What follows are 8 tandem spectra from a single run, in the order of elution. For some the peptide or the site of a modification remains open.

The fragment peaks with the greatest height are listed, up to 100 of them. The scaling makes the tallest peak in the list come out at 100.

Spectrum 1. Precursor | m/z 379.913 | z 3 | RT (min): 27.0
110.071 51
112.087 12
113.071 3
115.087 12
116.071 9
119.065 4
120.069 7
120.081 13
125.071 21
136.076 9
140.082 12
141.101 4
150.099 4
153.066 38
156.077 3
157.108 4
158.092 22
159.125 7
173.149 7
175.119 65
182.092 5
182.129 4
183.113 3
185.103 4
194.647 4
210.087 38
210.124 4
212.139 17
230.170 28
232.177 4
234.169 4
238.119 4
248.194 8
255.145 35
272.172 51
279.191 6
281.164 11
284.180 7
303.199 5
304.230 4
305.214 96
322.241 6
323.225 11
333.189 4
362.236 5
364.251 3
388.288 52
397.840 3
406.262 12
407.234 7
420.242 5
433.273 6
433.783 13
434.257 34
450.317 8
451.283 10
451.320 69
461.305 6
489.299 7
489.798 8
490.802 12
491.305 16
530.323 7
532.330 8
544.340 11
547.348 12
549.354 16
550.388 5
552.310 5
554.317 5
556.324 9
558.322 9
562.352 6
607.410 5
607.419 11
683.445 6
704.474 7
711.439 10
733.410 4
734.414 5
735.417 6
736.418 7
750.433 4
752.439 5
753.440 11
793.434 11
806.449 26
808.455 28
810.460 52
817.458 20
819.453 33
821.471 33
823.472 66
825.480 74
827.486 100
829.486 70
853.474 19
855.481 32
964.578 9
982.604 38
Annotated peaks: none
Ranked matches: not identified

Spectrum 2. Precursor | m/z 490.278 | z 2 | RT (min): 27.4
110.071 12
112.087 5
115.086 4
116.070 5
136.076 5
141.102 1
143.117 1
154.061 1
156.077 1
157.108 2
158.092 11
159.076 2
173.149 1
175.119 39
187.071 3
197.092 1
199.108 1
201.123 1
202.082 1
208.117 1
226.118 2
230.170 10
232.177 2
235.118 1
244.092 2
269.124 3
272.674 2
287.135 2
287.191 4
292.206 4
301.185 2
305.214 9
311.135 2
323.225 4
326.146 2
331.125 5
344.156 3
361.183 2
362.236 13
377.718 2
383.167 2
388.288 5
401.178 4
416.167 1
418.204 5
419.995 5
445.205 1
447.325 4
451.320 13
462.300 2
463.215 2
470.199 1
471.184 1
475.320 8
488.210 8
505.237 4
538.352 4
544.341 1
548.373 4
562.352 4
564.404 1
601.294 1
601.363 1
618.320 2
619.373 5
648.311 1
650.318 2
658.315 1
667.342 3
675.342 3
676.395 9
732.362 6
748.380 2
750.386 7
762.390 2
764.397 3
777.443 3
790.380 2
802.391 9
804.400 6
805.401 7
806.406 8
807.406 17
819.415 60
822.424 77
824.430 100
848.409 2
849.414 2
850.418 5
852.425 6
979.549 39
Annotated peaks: 175.119 is y1 +R | 361.183 is y3 +GE | 418.204 is y4 +G | 505.237 is y5 +S | 618.320 is y6 +I | 362.236 is b1 +(tmtpro)-G | 475.320 is b2 +I | 562.352 is b3 +S | 619.373 is b4 +G | 676.395 is b5 +G | 157.108 is y1-H2O | 158.092 is y1-NH3 | 287.135 is y2-NH3 | 344.156 is y3-NH3 | 401.178 is y4-NH3 | 488.210 is y5-NH3 | 601.294 is y6-NH3 | 544.341 is b3-H2O | 601.363 is b4-H2O | 447.325 is a2 | 979.549 is precursor | 112.087 is imm R-NH3 | 305.214 is whole tag
Ranked matches: {"(tmtpro)-GISGGER": "highly likely, 90%"}

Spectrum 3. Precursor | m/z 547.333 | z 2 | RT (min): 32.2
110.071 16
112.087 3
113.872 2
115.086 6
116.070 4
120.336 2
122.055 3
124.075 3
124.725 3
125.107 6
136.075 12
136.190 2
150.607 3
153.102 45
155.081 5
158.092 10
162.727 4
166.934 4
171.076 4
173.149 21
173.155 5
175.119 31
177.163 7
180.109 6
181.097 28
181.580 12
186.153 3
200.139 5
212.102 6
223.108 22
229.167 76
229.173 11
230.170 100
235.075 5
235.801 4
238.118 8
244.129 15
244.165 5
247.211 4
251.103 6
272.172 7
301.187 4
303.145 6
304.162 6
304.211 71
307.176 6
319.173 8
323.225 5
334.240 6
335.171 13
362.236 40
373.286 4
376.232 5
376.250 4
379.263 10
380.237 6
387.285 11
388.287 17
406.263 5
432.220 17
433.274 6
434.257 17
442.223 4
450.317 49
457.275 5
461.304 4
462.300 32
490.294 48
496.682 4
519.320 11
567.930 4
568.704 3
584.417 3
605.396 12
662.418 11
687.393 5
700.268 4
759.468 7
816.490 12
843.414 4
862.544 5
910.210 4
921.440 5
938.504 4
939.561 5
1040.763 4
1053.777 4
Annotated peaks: none
Ranked matches: no peptide assigned

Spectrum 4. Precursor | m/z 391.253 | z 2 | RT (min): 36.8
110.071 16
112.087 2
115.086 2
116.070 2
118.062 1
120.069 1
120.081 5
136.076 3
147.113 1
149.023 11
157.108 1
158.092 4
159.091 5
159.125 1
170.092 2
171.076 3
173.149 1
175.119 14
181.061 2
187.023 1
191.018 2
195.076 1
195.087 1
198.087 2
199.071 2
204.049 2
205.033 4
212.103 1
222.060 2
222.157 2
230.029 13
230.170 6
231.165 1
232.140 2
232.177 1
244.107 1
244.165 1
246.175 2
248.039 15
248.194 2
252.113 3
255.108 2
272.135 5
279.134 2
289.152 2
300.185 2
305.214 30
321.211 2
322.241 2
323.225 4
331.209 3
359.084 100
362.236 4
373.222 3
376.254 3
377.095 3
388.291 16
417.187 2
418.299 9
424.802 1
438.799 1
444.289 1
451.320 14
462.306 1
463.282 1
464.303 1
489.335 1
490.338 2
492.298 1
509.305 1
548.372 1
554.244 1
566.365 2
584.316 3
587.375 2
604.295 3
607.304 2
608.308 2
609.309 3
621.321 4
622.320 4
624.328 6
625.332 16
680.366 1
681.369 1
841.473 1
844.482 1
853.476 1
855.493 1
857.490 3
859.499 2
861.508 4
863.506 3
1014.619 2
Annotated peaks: none
Ranked matches: no reliable match

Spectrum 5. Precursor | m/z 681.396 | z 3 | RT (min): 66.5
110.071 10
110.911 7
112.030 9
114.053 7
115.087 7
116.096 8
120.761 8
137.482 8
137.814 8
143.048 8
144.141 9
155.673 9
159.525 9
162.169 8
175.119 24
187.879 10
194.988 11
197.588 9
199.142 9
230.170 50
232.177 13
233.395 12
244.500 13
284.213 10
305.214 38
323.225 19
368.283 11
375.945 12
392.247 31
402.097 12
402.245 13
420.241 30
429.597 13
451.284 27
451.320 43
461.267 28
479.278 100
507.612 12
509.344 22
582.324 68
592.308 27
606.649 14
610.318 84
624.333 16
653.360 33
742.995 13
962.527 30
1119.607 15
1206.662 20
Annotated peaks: none
Ranked matches: no confident match

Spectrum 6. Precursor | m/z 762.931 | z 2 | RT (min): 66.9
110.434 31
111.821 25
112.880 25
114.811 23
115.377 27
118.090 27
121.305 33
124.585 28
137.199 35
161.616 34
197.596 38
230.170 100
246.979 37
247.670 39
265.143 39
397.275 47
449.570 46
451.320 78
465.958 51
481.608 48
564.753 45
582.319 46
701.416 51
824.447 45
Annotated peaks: none
Ranked matches: unassigned

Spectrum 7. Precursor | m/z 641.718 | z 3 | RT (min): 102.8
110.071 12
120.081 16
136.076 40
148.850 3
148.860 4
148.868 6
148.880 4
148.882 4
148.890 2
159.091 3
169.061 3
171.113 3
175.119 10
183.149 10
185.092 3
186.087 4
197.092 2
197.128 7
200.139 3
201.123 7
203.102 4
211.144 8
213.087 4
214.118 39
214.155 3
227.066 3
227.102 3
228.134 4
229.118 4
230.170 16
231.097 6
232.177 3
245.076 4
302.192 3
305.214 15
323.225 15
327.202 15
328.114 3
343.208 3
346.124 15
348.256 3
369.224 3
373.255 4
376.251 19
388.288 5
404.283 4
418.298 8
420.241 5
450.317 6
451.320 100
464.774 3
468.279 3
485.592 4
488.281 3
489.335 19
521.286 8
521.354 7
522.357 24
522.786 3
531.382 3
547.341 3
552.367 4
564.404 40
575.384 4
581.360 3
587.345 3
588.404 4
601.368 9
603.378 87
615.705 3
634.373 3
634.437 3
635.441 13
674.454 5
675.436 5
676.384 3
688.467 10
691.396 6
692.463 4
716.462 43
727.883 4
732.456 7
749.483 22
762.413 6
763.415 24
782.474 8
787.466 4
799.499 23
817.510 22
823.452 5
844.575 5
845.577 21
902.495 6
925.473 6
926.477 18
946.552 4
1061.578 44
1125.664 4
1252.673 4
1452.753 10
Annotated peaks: 451.320 is y1 +K(tmtpro) | 564.404 is y2 +I | 692.463 is y3 +Q | 749.483 is y4 +G | 376.251 is b1 +(tmtpro)-A | 489.335 is b2 +L | 603.378 is b3 +N | 716.462 is b4 +I | 817.510 is b5 +T | 946.552 is b6 +E | 1061.578 is b7 +D | 674.454 is y3-H2O | 675.436 is y3-NH3 | 732.456 is y4-NH3 | 799.499 is b5-H2O | 348.256 is a1 | 575.384 is a3 | 688.467 is a4 | 171.113 is LG internal | 186.087 is GQ internal | 200.139 is LN-CO internal | 201.123 is DL-CO internal | 203.102 is TE-CO internal | 213.087 is TE-H2O internal | 227.066 is ED-H2O internal | 228.134 is LN internal | 229.118 is DL internal | 231.097 is TE internal | 245.076 is ED internal | 328.114 is TED-H2O internal | 346.124 is TED internal | 305.214 is whole tag
Ranked matches: {"(tmtpro)-ALNITEDLGQIK(tmtpro)": "almost certain, 99%"}
Likely co-fragmented peptide: (tmtpro)-SEIEYYAMLAK(tmtpro), 3+, precursor 642.69. Ions: 521.286 is b2 | 522.357 is y2 | 634.373 is b3 | 635.441 is y3 | 763.415 is b4 | 926.477 is b5

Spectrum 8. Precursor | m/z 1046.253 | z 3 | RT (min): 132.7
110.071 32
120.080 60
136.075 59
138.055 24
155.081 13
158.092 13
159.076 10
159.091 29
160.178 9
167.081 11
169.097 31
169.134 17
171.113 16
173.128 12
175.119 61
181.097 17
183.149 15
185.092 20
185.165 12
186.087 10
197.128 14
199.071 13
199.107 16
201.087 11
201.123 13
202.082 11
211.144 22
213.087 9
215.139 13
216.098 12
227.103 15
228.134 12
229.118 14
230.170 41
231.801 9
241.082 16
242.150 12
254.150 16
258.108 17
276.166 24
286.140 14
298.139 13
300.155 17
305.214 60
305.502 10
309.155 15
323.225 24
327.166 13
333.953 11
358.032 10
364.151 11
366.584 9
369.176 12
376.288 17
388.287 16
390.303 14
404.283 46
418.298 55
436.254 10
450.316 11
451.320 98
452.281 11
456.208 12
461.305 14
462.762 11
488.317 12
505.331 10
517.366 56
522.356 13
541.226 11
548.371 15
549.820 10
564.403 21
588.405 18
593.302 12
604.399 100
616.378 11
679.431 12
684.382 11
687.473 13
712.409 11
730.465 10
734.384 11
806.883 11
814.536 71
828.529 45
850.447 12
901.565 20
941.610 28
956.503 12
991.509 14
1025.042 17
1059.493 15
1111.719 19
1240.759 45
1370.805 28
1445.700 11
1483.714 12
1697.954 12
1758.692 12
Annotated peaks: 175.119 is y1 +R | 488.317 is y4 +SIL | 616.378 is y5 +Q | 828.529 is y7 +VI | 941.610 is y8 +I | 1111.719 is y10 +AV | 1240.759 is y11 +E | 404.283 is b1 +(tmtpro)-V | 517.366 is b2 +L | 604.399 is b3 +S | 814.536 is b5 +PI | 901.565 is b6 +S | 158.092 is y1-NH3 | 376.288 is a1 | 298.139 is PAE internal | 300.155 is EAV internal | 309.155 is PTQ-H2O internal | 327.166 is PTQ internal | 456.208 is PTQE internal | 541.226 is PAEEN internal | 305.214 is whole tag
Ranked matches: {"(tmtpro)-VLSPISPAEENPTQEEAVIVIQSILR": "highly likely, 90%"}

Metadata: The origin of the sample is Mus musculus. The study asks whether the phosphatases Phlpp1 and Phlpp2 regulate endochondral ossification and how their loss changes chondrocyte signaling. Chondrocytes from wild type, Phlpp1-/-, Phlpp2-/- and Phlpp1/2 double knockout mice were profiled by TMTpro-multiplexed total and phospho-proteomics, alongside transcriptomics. Sample conditions: material: chondrocytes; extract: total protein (unenriched); fraction: 07. The digest was prepared with trypsin. Acquisition instrument: Orbitrap Fusion Lumos.